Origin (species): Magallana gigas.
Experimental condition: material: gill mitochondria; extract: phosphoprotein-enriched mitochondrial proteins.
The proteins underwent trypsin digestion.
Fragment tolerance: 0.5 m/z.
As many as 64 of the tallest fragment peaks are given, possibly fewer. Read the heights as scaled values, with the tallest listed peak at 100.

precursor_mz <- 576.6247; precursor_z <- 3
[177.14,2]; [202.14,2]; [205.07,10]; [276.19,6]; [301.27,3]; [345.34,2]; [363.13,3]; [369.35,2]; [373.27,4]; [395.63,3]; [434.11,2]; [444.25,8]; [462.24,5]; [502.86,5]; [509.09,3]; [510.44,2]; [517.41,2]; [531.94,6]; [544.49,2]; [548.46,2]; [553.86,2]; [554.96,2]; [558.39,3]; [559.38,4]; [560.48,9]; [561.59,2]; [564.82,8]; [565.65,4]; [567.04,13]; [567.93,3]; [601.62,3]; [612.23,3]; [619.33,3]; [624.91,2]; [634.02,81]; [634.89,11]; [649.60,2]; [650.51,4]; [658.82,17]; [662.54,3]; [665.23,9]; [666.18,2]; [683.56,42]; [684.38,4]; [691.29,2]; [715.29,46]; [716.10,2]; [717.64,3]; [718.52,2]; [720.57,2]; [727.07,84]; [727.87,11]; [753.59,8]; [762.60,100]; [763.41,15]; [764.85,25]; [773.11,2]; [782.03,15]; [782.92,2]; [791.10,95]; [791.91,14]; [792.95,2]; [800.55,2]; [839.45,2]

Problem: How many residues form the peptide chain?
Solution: Its length is 16 residues.

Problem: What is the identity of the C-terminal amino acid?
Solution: K = lysine.

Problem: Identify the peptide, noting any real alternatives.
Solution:
1. FGASVFSQDAVNKTEK [high]

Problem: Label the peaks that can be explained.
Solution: 619.33 = y5+, 560.48 = y10++, 634.02 = y11++ +F, 683.56 = y12++ +V, 762.60 = y14++ +AS, 791.10 = y15++ +G, 205.07 = b2+ +FG, 363.13 = b4+ +AS, 462.24 = b5+ +V, 782.03 = y15-H2O++, 177.14 = a2+, 727.07 = y13++ or b14++

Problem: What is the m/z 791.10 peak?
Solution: The peak at m/z 791.10 is the ion y15++, which here means the last 15 residues (GASVFSQDAVNKTEK), charge 2+.

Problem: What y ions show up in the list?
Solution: y5, y10, y11, y12, y14 and y15.